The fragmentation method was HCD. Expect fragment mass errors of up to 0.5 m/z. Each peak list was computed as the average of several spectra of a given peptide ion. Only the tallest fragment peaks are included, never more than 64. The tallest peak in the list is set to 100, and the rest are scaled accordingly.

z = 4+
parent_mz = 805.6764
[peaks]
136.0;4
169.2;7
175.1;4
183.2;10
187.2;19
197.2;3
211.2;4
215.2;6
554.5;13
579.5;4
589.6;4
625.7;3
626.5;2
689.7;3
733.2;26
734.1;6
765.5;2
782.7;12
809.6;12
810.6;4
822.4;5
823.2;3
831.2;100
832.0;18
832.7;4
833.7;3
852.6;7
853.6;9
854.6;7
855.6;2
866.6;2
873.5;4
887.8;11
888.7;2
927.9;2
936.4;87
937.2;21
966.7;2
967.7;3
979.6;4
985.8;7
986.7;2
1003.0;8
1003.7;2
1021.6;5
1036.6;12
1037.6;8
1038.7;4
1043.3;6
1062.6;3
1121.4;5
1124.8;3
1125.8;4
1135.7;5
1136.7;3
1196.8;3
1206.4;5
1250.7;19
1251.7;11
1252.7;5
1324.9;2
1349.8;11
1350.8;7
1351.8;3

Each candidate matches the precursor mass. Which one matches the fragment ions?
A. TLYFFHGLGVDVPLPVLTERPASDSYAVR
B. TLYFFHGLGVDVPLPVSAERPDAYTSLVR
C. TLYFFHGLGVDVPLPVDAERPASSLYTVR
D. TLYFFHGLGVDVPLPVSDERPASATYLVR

B. The b and y ions that match come to 22 for A, 25 for B, 21 for C and 23 for D.

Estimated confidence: near certain
Explained peaks:
831.2: y15++
936.4: y17++
733.2: y13++
187.2: a2
1250.7: b11
554.5: y15+++
1036.6: b9
809.6: y7
782.7: y14++
1251.7: b11 isotope
887.8: y16++
1349.8: b12
1037.6: b9 isotope
1350.8: b12 isotope
985.8: y18++
215.2: b2
1043.3: y19++
1121.4: y21++
1021.6: y9
1135.7: b10
175.1: y1
810.6: y7 isotope
979.6: b8
589.6: y10++
197.2: b2-H2O
1136.7: b10 isotope
866.6: b7
1003.7: y9-H2O